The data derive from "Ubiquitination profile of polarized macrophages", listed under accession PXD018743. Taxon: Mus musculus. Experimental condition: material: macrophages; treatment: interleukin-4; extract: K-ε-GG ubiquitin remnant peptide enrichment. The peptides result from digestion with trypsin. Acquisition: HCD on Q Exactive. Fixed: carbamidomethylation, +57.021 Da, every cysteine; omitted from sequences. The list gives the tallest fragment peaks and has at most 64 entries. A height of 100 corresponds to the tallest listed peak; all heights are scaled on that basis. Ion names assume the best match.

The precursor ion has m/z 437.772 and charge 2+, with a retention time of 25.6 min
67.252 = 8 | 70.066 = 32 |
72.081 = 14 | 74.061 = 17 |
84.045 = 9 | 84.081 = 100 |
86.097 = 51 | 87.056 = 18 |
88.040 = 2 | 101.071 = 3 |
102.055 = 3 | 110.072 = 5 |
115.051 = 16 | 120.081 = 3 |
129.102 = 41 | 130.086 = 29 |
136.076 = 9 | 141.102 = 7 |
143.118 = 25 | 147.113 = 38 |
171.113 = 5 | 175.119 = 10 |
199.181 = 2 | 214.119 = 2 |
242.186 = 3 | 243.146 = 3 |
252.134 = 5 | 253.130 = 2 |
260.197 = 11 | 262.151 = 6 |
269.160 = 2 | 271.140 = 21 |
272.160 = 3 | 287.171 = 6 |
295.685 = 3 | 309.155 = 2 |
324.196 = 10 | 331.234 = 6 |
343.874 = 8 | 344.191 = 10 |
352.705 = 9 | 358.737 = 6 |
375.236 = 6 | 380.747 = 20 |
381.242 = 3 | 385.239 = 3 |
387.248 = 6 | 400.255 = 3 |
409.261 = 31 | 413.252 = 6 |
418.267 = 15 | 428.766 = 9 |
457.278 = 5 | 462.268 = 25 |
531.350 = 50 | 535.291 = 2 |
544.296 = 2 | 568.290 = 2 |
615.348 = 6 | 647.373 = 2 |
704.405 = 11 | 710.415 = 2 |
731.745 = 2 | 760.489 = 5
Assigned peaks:
  84.08 K-NH3 immonium
  86.10 L/I immonium
  531.35 y5+
  129.10 y1-H2O+
  147.11 y1+
  130.09 y1-NH3+
  74.06 a1+
  418.27 y4+
  260.20 y2+
  344.19 b2+
  428.77 p-H2O++
  615.35 b5+
  387.25 y6++
  331.23 y3+
  457.28 b3+
  272.16 ISA internal
  400.26 y4-H2O+
  242.19 y2-H2O+
  710.42 b6-H2O+
Sequences that fit:
1. TK[+114.0429]ISALK: 0.99
PTMs: a diglycine remnant of ubiquitin on K2; Explained intensity: 52%; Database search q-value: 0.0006; Taxon: Mus musculus; Precursor neutral mass: 873.529 Da